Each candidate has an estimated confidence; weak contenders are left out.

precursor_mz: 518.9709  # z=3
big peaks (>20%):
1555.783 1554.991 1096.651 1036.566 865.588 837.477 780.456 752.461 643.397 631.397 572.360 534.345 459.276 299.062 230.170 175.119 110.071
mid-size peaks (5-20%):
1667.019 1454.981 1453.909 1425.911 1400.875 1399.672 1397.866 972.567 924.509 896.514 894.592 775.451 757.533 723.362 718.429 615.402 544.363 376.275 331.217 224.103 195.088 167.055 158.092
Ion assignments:
| m/z | ion |
|---|---|
| 110.071 | immonium H |
| 195.088 | internal HG |
| 230.170 | cleaved tag |
| 331.217 | b1 |
| 376.275 | y1 |
| 459.276 | b2 |
| 534.345 | y3 |
| 544.363 | a3 |
| 572.360 | b3 |
| 615.402 | a4 |
| 631.397 | y4 |
| 643.397 | b4 |
| 718.429 | y5 |
| 752.461 | a5 |
| 775.451 | y6 |
| 780.456 | b5 |
| 837.477 | b6 |
| 896.514 | a7 |
| 924.509 | b7 |
First choice: [TMT6plex]-TQLAHGSPTGK[TMT6plex] (0.99)
Calculated monoisotopic mass: 1553.8931 Da | Matched intensity: 63% | Backbone bonds with an ion: 9 of 10 | Residues whose order the peaks leave open: T9-G10

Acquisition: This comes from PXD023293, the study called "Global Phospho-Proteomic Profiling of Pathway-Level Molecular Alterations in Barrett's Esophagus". The material is from Homo sapiens. The sample: material: esophageal biopsy; multiplexed: Barrett's esophagus, paired adjacent normal and non-Barrett's control biopsies. The peptides come from proteins digested with trypsin. Instrument for these spectra: Q Exactive HF-X. Peaks come from MaxQuant's processed lists, in which most multiply charged fragments are given as 1+.